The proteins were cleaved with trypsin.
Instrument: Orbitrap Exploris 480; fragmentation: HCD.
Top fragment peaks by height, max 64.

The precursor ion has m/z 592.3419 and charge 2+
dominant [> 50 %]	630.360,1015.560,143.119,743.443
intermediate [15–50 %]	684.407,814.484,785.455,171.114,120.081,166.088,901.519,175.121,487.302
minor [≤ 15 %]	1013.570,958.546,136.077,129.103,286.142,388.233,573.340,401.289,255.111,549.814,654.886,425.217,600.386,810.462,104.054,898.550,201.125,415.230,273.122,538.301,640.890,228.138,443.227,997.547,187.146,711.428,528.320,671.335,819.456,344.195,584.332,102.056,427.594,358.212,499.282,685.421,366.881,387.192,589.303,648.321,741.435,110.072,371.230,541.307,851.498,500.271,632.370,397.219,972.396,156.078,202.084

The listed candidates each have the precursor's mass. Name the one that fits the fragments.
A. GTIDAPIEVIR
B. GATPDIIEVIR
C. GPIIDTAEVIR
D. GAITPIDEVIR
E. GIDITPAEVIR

Candidate E, GIDITPAEVIR. The counts of b and y ions that match are 2 for A, 1 for B, 1 for C, 1 for D and 8 for E.

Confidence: 0.99
Ion assignments:
- 143.119: a(2)
- 684.407: y(6)
- 785.455: y(7)
- 171.114: b(2)
- 175.121: y(1)
- 1013.570: y(9)
- 286.142: b(3)
- 898.550: y(8)
- 102.056: imm E
- 500.271: b(5)